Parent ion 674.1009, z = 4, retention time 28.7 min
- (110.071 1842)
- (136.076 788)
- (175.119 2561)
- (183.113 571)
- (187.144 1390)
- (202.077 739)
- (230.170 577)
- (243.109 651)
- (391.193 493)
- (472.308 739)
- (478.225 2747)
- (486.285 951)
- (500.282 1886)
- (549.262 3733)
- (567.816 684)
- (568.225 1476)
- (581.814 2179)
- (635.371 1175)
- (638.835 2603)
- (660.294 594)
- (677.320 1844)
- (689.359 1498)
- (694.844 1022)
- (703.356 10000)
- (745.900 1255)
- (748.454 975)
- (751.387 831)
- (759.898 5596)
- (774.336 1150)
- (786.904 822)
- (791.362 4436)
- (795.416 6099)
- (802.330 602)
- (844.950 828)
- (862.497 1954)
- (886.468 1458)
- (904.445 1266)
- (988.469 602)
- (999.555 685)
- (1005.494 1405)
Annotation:
175.119,y1 +R
391.193,y3 +TD
478.225,y4 +S
549.262,y5 +A
677.320,y6 +Q
791.362,y7 +N
904.445,y8 +L
1005.494,y9 +T
472.308,b2 +K[+229.1629]N
635.371,b3 +Y
748.454,b4 +I
862.497,b5 +N
999.555,b6 +H
500.282,b6 2+
581.814,b7 2+ +Y
638.835,b8 2+ +N
703.356,b9 2+ +E
759.898,b10 2+ +L
795.416,b11 2+ +A
844.950,b12 2+ +V
660.294,y6-NH3
774.336,y7-NH3
988.469,y9-NH3
694.844,b9-NH3 2+
751.387,b10-NH3 2+
786.904,b11-NH3 2+
886.468,b13-H2O 2+
243.109,int. NQ
110.071,H immonium
136.076,Y immonium
230.170,tag ion
Top hit: K[+229.1629]NYINHYNELAVTLNQASTDR - highly likely; or [+229.1629]-KNYINHYNELAVTLNQASTDR - less likely
The site of the modification is ambiguous.
Modified residues: a TMT 6/10/11-plex tag on K1
Molecular formula: C114[13C]4H186N33[15N]O38
Matched intensity: 87%
Cleavages seen: 18 of 20
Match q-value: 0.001
Measured neutral mass: 2692.374 Da
Stretches of unproven order: K1-N2, T19-D20

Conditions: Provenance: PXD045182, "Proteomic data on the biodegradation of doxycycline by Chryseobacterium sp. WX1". The sample originates from Chryseobacterium sp. P567. Conditions of this sample: strain: WX1; material: cells; time: 24 h; medium: doxycycline degradation medium. Digested with trypsin. For these measurements the instrument was Orbitrap Exploris 480 and fragmentation was done by HCD.